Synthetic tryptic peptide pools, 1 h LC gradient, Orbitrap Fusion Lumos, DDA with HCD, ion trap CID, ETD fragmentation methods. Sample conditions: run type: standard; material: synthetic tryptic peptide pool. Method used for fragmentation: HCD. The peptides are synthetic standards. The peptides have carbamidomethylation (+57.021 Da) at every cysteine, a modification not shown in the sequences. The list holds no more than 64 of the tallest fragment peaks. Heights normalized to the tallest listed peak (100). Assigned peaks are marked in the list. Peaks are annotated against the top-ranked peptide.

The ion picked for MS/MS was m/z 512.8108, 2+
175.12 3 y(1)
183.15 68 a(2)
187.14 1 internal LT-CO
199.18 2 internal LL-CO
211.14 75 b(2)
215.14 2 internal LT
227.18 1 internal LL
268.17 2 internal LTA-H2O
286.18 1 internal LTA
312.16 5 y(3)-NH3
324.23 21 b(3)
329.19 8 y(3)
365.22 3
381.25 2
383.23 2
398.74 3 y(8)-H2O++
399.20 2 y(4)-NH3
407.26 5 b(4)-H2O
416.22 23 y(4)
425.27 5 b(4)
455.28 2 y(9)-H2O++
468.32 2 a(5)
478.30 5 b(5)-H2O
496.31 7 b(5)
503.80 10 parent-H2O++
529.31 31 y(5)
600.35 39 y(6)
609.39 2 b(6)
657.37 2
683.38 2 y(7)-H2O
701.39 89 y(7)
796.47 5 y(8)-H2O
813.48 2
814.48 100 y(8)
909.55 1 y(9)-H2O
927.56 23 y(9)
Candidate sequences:
- PLLTAISPGR, probability 99%
Precursor error: -0.6 ppm; Share of listed intensity explained: 98%; Bond coverage: 8 of 9; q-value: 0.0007; Precursor neutral mass: 1023.607 Da; Order not shown by the fragments: P8-G9